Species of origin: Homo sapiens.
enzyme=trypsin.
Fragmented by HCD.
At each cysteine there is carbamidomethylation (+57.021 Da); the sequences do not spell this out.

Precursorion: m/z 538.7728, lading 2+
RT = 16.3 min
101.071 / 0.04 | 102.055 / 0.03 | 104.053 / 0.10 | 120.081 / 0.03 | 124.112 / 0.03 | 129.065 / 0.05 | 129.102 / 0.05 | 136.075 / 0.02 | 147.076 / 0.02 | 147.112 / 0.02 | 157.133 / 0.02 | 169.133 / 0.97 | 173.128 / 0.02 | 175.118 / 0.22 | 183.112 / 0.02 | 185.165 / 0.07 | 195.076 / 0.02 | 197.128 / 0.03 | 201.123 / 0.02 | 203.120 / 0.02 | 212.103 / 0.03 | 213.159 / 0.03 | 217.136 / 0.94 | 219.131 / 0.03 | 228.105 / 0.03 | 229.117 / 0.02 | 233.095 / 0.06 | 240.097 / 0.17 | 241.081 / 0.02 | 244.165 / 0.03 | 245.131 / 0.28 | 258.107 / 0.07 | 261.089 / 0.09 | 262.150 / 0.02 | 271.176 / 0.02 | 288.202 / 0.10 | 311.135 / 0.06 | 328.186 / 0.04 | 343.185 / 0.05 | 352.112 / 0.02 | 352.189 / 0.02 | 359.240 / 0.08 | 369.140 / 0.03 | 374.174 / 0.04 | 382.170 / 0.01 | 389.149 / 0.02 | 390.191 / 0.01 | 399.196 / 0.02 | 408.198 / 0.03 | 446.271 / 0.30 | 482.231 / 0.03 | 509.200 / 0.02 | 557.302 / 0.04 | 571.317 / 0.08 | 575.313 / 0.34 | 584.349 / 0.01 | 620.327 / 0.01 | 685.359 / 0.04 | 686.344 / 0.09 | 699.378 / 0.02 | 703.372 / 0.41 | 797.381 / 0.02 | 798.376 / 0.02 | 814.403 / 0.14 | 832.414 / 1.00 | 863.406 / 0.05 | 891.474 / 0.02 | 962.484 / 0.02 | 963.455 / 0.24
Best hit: LMEQESALR (prob. 99%)
Mass error: -2.0 ppm
Bonds covered: 8 of 8
Source protein: C-type lectin domain family 4 member G (CLEC4G, Q6UXB4)
Position in protein: 116-124
Annotation: 101.07 imm. Q, 102.06 imm. E, 104.05 imm. M, 175.12 y1, 217.14 a2, 233.10 int. ME-CO, 240.10 int. EQ-H2O, 245.13 b2, 258.11 int. EQ, 261.09 int. ME, 271.18 y2-NH3, 288.20 y2, 343.19 y6-H2O 2+, 352.19 y6 2+, 359.24 y3, 374.17 b3, 389.15 int. MEQ, 408.20 y7-NH3 2+, 446.27 y4, 482.23 y8 2+, 557.30 y5-H2O, 575.31 y5, 685.36 y6-H2O, 686.34 y6-NH3, 703.37 y6, 814.40 y7-H2O, 832.41 y7, 963.46 y8